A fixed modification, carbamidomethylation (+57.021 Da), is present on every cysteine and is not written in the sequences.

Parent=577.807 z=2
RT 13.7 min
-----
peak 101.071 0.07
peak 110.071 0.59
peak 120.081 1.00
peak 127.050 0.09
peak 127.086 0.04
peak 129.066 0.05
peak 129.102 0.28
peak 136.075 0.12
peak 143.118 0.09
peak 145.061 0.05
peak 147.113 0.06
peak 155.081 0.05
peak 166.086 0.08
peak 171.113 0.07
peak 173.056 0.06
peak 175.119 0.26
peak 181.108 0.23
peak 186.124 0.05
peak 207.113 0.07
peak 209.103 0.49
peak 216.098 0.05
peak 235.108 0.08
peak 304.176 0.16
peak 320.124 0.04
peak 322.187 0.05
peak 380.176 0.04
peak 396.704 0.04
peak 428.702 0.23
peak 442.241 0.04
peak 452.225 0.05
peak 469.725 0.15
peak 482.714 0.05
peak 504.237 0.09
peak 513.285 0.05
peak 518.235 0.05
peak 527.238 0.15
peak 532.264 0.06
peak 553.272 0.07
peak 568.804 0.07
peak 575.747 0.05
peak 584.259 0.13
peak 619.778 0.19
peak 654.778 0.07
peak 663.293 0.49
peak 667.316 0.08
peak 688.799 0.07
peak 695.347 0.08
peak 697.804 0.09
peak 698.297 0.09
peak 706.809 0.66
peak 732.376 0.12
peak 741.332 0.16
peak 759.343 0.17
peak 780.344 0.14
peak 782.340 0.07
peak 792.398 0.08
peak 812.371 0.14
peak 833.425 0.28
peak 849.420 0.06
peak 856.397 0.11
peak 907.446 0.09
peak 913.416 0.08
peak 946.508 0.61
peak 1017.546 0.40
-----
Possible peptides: {"HALTSLGYHR": 0.99}
Formula: C51H79N17O14
Monoisotopic mass: 1153.5992 Da
Share of listed intensity explained: 35%
Bonds covered: 6 of 9
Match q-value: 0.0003
From protein: Thrombospondin type-1 domain-containing protein 4 (THSD4, Q6ZMP0)
Precursor neutral mass: 1153.599 Da
Residues the ladder does not order: S5-L6, G7-H9
Interpreted peaks: Imm-H 110.07; Imm-Y 136.08; y1 175.12; a2 181.11; b2 209.10; b3-H2O 304.18; b3 322.19; y4 532.26; p-H2O 2+ 568.80; y6 732.38; y7 833.43; y8 946.51; y9 1017.55

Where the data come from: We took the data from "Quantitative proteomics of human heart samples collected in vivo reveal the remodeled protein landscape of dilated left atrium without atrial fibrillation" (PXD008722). Source species: Homo sapiens. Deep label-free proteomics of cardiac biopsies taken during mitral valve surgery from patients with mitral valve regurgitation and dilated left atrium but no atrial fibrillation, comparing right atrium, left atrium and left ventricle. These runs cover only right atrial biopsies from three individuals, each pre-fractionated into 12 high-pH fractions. The sample: material: right atrium biopsy; clinical group: mitral valve regurgitation; fraction: 10. Proteins were cut into peptides with trypsin. Instrument = Q Exactive; fragmentation = HCD.